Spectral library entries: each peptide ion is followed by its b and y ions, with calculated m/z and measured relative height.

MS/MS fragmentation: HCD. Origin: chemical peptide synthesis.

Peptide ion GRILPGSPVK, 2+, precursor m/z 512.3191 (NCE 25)
- 147.113 | 71 <y1>
- 214.130 | 8 <b2>
- 246.181 | 3 <y2>
- 327.214 | 3 <b3>
- 341.206 | 15 <b7++>
- 343.234 | 50 <y3>
- 389.732 | 42 <b8++>
- 430.266 | 5 <y4>
- 439.266 | 12 <b9++>
- 440.298 | 36 <b4>
- 487.287 | 4 <y5>
- 584.340 | 40 <y6>
- 594.372 | 7 <b6>
- 681.404 | 99 <b7>
- 697.424 | 8 <y7>
- 810.508 | 17 <y8>
- 877.525 | 100 <b9>

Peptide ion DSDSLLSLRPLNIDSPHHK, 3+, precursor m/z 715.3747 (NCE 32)
- 147.113 | 4 <y1>
- 203.066 | 27 <b2>
- 284.172 | 22 <y2>
- 318.093 | 16 <b3>
- 405.125 | 25 <b4>
- 417.217 | 1 <y7++>
- 421.231 | 8 <y3>
- 518.209 | 10 <b5>
- 518.283 | 8 <y4>
- 579.307 | 3 <y10++>
- 605.315 | 23 <y5>
- 631.293 | 3 <b6>
- 657.357 | 11 <y11++>
- 713.899 | 20 <y12++>
- 720.342 | 9 <y6>
- 757.415 | 82 <y13++>
- 813.957 | 100 <y14++>
- 833.426 | 2 <y7>
- 870.499 | 24 <y15++>
- 914.015 | 20 <y16++>
- 947.469 | 4 <y8>
- 971.529 | 16 <y17++>
- 987.511 | 2 <b9>
- 1015.045 | 1 <y18++>
- 1157.606 | 10 <y10>
- 1197.647 | 1 <b11>

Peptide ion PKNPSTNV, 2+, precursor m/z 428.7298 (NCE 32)
- 118.086 | 50 <y1>
- 226.155 | 72 <b2>
- 232.129 | 45 <y2>
- 262.645 | 12 <b5++>
- 313.169 | 8 <b6++>
- 333.177 | 11 <y3>
- 340.198 | 100 <b3>
- 370.190 | 30 <b7++>
- 517.262 | 26 <y5>
- 524.283 | 16 <b5>
- 625.330 | 32 <b6>
- 631.305 | 6 <y6>
- 739.373 | 38 <b7>
- 759.400 | 30 <y7>

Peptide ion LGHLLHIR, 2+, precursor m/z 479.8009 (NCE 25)
- 175.119 | 9 <y1>
- 288.203 | 8 <y2>
- 308.172 | 32 <b3>
- 394.748 | 100 <y6++>
- 421.256 | 19 <b4>
- 423.259 | 34 <y7++>
- 425.262 | 17 <y3>
- 534.340 | 10 <b5>
- 538.346 | 38 <y4>
- 651.430 | 37 <y5>
- 671.399 | 6 <b6>
- 784.483 | 6 <b7>

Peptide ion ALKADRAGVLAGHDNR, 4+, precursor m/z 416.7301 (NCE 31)
- 175.119 | 8 <y1>
- 185.128 | 15 <b2>
- 271.128 | 50 <y4++>
- 289.162 | 82 <y2>
- 299.638 | 32 <y5++>
- 313.223 | 1 <b3>
- 328.198 | 5 <b6++>
- 335.157 | 27 <y6++>
- 389.211 | 9 <y11+++>
- 391.699 | 14 <y7++>
- 404.189 | 48 <y3>
- 427.553 | 6 <y12+++>
- 441.761 | 14 <b9++>
- 451.232 | 83 <y13+++>
- 459.253 | 3 <b14+++>
- 469.744 | 1 <y9++>
- 493.931 | 100 <y14+++>
- 497.267 | 2 <b15+++>
- 498.303 | 6 <b10++>
- 505.262 | 2 <y10++>
- 531.625 | 11 <y15+++>
- 533.822 | 2 <b11++>
- 541.248 | 20 <y4>
- 562.333 | 4 <b12++>
- 583.313 | 7 <y11++>
- 598.269 | 55 <y5>
- 640.826 | 8 <y12++>
- 655.389 | 2 <b6>
- 669.306 | 46 <y6>
- 676.345 | 39 <y13++>
- 726.426 | 2 <b7>
- 740.392 | 5 <y14++>
- 782.390 | 7 <y7>
- 882.516 | 6 <b9>

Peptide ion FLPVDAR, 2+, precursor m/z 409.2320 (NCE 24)
- 246.156 | 18 <y2>
- 261.160 | 12 <b2>
- 279.156 | 100 <y5++>
- 335.698 | 2 <y6++>
- 361.183 | 9 <y3>
- 460.251 | 7 <y4>
- 557.304 | 86 <y5>

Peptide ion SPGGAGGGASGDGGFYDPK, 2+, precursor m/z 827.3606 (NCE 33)
- 147.113 | 8 <y1>
- 185.092 | 8 <b2>
- 242.114 | 7 <b3>
- 244.166 | 100 <y2>
- 299.135 | 10 <b4>
- 359.193 | 5 <y3>
- 370.172 | 12 <b5>
- 427.194 | 3 <b6>
- 484.215 | 2 <b7>
- 522.256 | 4 <y4>
- 541.237 | 3 <b8>
- 612.274 | 7 <b9>
- 669.324 | 2 <y5>
- 699.306 | 3 <b10>
- 726.346 | 2 <y6>
- 735.318 | 2 <y17++>
- 756.327 | 1 <b11>
- 783.367 | 12 <y7>
- 783.845 | 10 <y18++>
- 871.354 | 5 <b12>
- 898.394 | 3 <y8>
- 928.375 | 2 <b13>
- 955.416 | 8 <y9>
- 985.397 | 4 <b14>
- 1042.448 | 14 <y10>
- 1113.485 | 5 <y11>
- 1132.465 | 2 <b15>
- 1170.506 | 6 <y12>
- 1227.528 | 9 <y13>
- 1284.549 | 13 <y14>
- 1355.586 | 3 <y15>
- 1410.556 | 9 <b17>
- 1412.608 | 2 <y16>
- 1469.629 | 4 <y17>

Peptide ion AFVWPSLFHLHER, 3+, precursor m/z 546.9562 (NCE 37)
- 175.119 | 29 <y1>
- 219.113 | 96 <b2>
- 304.162 | 12 <y2>
- 318.181 | 14 <b3>
- 346.185 | 19 <y5++>
- 419.720 | 20 <y6++>
- 441.220 | 38 <y3>
- 476.262 | 16 <y7++>
- 504.261 | 6 <b4>
- 519.778 | 35 <y8++>
- 554.305 | 57 <y4>
- 568.304 | 100 <y9++>
- 661.344 | 9 <y10++>
- 691.363 | 66 <y5>
- 838.432 | 64 <y6>
- 951.516 | 20 <y7>
- 1038.548 | 43 <y8>
- 1135.601 | 57 <y9>

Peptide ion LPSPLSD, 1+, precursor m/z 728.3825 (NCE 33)
- 211.144 | 60 <b2>
- 221.077 | 7 <y2>
- 298.176 | 39 <b3>
- 334.161 | 6 <y3>
- 395.229 | 21 <b4>
- 431.214 | 100 <y4>
- 508.313 | 12 <b5>
- 518.246 | 17 <y5>
- 595.345 | 5 <b6>
- 615.298 | 30 <y6>